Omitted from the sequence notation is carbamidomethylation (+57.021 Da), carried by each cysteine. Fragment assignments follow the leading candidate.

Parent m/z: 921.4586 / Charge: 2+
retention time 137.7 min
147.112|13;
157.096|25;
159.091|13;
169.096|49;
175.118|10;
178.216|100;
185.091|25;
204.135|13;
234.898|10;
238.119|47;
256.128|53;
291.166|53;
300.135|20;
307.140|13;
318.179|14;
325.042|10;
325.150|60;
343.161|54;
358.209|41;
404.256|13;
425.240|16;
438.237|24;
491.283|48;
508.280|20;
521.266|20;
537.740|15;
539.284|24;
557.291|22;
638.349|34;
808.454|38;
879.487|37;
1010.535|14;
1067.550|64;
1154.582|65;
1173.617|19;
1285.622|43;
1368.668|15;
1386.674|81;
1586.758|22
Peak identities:
* 147.11 = y1 +K
* 204.14 = y2 +G
* 291.17 = y3 +S
* 404.26 = y4 +I
* 491.28 = y5 +S
* 638.35 = y6 +F
* 808.45 = y8 +GL
* 879.49 = y9 +A
* 1010.54 = y10 +M
* 1067.55 = y11 +G
* 1154.58 = y12 +S
* 1285.62 = y13 +M
* 1386.67 = y14 +T
* 185.09 = b2 +SP
* 256.13 = b3 +A
* 343.16 = b4 +S
* 557.29 = b6 +LT
* 1368.67 = y14-H2O
* 238.12 = b3-H2O
* 325.15 = b4-H2O
* 438.24 = b5-H2O
* 539.28 = b6-H2O
* 157.10 = a2
* 169.10 = internal-PA
* 318.18 = internal-GLF
Best candidate: SPASLTMSGMAGLFSISGK (prob. 0.99)
Mods: none | Theoretical neutral mass: 1840.9063 Da | Bonds covered: 16 of 18 | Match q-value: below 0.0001 | From protein: Thioredoxin-related transmembrane protein 4 (TMX4, Q9H1E5) | Residues: 151-169

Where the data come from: The biological source of the sample is Homo sapiens. Recorded for this sample: material: retinal pigment epithelium, organelle-enriched fraction; clinical group: early AMD (Minnesota Grading System stage 2). Digestion protease: trypsin. Spectrometer: Orbitrap Fusion Lumos.